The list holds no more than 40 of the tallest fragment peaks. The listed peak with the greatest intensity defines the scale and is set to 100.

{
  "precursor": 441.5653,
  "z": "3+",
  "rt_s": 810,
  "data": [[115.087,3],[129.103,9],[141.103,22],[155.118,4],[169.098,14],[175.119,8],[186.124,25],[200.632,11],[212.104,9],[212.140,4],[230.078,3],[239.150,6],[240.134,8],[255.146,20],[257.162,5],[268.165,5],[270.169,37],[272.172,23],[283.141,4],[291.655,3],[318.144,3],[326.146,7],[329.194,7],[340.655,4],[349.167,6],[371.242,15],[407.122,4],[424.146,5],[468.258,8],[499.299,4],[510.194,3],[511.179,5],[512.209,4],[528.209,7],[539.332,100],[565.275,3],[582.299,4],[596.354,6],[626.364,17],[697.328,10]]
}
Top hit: [Carbamidomethyl]-KAPNNDSPAVPR (likely)
Neutral mass: 1321.674 Da
Marked peaks: {"175.119": "y1", "272.172": "y2", "371.242": "y3", "539.332": "y5", "270.169": "y5^2", "626.364": "y6", "186.124": "b1", "257.162": "b2", "468.258": "b4", "582.299": "b5", "291.655": "b5^2", "697.328": "b6", "349.167": "b6^2", "255.146": "y2-17", "239.150": "b2-18", "240.134": "b2-17", "169.098": "b3-17^2", "565.275": "b5-17", "283.141": "b5-17^2", "340.655": "b6-17^2", "212.104": "internal PN", "230.078": "internal ND", "268.165": "internal PAV", "326.146": "internal PNN", "528.209": "internal PNNDS"}

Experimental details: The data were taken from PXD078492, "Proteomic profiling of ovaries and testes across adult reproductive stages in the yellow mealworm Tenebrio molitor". organism=Tenebrio molitor. The sample: material: ovary; time: 1 days post-eclosion. Peptides were generated by digestion with trypsin. Fragment spectra were generated by HCD and measured on Q Exactive HF.